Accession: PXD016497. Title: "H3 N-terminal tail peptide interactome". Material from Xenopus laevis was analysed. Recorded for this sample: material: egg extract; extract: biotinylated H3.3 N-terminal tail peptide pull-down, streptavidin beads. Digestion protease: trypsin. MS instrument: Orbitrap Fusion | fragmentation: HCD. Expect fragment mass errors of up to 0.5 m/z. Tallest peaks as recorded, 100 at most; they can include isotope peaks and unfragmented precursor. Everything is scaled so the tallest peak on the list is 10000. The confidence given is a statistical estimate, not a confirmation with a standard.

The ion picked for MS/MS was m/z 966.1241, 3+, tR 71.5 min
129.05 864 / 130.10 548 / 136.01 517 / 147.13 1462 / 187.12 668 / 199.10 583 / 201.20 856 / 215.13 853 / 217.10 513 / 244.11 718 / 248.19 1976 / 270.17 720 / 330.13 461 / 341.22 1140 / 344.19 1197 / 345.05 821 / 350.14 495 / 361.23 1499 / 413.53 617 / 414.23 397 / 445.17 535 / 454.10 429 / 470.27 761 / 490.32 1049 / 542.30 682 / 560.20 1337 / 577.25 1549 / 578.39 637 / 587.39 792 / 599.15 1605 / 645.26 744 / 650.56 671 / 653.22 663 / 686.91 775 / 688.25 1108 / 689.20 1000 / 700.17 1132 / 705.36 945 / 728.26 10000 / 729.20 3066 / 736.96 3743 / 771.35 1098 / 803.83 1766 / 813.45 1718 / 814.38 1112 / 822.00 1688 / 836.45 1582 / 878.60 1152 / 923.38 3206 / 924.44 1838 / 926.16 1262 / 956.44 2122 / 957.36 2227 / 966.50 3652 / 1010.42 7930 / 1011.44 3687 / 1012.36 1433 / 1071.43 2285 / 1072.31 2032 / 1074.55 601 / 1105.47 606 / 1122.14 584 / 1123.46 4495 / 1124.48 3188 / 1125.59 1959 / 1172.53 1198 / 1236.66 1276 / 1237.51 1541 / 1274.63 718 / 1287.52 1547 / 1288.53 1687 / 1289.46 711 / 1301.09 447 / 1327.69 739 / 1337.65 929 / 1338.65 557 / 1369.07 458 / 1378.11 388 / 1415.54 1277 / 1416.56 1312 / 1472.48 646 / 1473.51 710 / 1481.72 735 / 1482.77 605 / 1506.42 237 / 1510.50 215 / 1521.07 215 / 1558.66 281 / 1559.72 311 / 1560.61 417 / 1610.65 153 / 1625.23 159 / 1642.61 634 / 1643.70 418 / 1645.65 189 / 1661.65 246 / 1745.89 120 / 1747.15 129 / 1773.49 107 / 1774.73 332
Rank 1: RIAEEEPMDTDQGSTLLSSMQSEITK
Probability: 0.99
Runners-up: n/a
Modified residues: none; Elemental formula: C118H198N32O48S2; Calculated monoisotopic mass: 2895.3478 Da; Backbone bonds with an ion: 23 of 25; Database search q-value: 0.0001; Protein: Ubiquitin carboxyl-terminal hydrolase (XELAEV_18023581mg, A0A974HP78); Location: 241-266
Labelled peaks:
147.13,y1 +K
248.19,y2 +T
361.23,y3 +I
490.32,y4 +E
577.25,y5 +S
705.36,y6 +Q
836.45,y7 +M
923.38,y8 +S
1010.42,y9 +S
1123.46,y10 +L
1236.66,y11 +L
1337.65,y12 +T
1481.72,y14 +GS
270.17,b2 +RI
341.22,b3 +A
470.27,b4 +E
599.15,b5 +E
728.26,b6 +E
956.44,b8 +PM
1071.43,b9 +D
1172.53,b10 +T
1287.52,b11 +D
1415.54,b12 +Q
1472.48,b13 +G
736.96,b13++
1559.72,b14 +S
344.19,y3-NH3
560.20,y5-NH3
688.25,y6-NH3
1105.47,y10-H2O
771.35,b14-H2O++
1642.61,b15-H2O
822.00,b15-H2O++
878.60,b16-H2O++
129.05,a1 or y1-H2O
578.39,y5 iso1
729.20,b6 iso1
924.44,y8 iso1
1011.44,y9 iso1
1124.48,y10 iso1
1338.65,y12 iso1
1416.56,b12 iso1
1473.51,b13 iso1
1482.77,y14 iso1
1643.70,b15-H2O iso1